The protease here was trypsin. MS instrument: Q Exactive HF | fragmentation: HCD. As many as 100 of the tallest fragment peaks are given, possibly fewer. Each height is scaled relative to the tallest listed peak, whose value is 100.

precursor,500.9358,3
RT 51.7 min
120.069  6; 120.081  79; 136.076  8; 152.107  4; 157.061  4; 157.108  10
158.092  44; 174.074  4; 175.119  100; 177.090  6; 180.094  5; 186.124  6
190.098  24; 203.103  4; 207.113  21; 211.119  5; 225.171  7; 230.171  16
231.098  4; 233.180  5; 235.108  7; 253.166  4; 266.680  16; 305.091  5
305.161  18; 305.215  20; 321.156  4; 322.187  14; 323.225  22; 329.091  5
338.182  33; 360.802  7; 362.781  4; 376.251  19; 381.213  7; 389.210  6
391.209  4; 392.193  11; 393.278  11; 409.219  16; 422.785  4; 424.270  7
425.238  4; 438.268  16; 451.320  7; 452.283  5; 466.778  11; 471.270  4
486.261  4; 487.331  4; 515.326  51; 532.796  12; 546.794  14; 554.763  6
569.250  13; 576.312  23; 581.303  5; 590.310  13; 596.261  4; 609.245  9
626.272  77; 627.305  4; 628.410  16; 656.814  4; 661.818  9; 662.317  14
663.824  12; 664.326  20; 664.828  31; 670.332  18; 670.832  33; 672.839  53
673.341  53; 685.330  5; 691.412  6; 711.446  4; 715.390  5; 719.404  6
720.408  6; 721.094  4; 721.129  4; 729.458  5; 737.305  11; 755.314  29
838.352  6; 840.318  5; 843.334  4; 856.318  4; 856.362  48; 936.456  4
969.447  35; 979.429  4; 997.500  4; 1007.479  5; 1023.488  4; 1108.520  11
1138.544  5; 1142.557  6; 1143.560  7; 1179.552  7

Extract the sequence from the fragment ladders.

Precursor m/z = 500.9358, charge = 3+, neutral mass = 1499.786 Da.

Take water plus a proton (19.018) as the start and read the y series from the C-terminus:
y1 175.119: +156.101 = R
y2 322.187: +147.068 = F
y3 409.219: +87.032 = S
y4 569.250: +160.031 = C(+57.02)
y5 626.272: +57.022 = G
y6 755.314: +129.042 = E
y7 856.362: +101.048 = T
y8 969.447: +113.085 = L/I
End of the y ladder to MH+: 531.35 = a gap that could be A + R, or L/I + N, or Q + V, after taking off the terminal +304.21

Sequence with mass gaps: <gap 531.35>LTEGC[+57.0215]SFR. I and L are not distinguished.

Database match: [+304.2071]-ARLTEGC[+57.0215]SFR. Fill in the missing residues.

The gap of 531.35 is [+304.2071]-AR, calculated 531.345.
Total: 1499.784 Da calculated, 1499.786 Da from the precursor.

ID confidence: 99%
Peak identities: 120.081 is immonium F, 157.108 is y1-H2O, 158.092 is y1-NH3, 175.119 is y1, 203.103 is int TE-CO, 207.113 is int SF-CO, 231.098 is int TE, 235.108 is int SF, 266.680 is b2^2, 305.091 is int GC[+57.0215]S, 305.161 is y2-NH3, 305.215 is whole tag, 322.187 is y2, 323.225 is b3^2, 376.251 is b1, 391.209 is y3-H2O, 392.193 is y3-NH3, 409.219 is y3, 438.268 is b5^2, 466.778 is b6^2, 515.326 is b2-NH3, 546.794 is b7^2, 554.763 is y9-NH3^2, 569.250 is y4, 581.303 is b8-H2O^2, 590.310 is b8^2, 609.245 is y5-NH3, 626.272 is y5, 628.410 is b3-NH3, 729.458 is b4-NH3, 737.305 is y6-H2O, 755.314 is y6, 838.352 is y7-H2O, 856.362 is y7, 969.447 is y8, 1108.520 is y9-NH3